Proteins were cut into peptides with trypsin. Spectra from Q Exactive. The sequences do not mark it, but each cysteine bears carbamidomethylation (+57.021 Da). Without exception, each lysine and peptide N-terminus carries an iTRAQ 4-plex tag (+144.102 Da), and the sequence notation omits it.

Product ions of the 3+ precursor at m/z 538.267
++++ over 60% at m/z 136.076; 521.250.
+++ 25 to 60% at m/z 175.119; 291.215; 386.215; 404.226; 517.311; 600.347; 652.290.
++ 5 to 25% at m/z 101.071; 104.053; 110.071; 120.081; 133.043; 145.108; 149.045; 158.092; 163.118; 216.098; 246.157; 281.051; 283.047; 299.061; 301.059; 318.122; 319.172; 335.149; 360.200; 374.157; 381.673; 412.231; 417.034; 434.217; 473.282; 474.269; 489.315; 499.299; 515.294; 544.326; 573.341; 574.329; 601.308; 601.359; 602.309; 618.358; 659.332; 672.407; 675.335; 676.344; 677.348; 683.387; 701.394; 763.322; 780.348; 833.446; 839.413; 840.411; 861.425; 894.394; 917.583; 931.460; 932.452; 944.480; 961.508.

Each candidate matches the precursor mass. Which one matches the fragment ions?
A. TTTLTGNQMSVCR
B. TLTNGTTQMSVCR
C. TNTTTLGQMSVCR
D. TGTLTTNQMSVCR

Answer: D (TGTLTTNQMSVCR).

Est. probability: 99%
Explained peaks: 101.071 -> Imm-Q | 104.053 -> Imm-M | 133.043 -> Imm-C(cam) | 145.108 -> tag ion | 158.092 -> y1-NH3+ | 175.119 -> y1+ | 216.098 -> int. TN | 246.157 -> b1+ | 318.122 -> y2-NH3+ | 335.149 -> y2+ | 381.673 -> y6-H2O++ | 386.215 -> b3-H2O+ | 404.226 -> b3+ | 434.217 -> y3+ | 489.315 -> a4+ | 499.299 -> b4-H2O+ | 517.311 -> b4+ | 521.250 -> y4+ | 600.347 -> b5-H2O+ | 618.358 -> b5+ | 652.290 -> y5+ | 701.394 -> b6-H2O+ | 763.322 -> y6-NH3+ | 780.348 -> y6+ | 833.446 -> b7+ | 894.394 -> y7+ | 944.480 -> b8-NH3+ | 961.508 -> b8+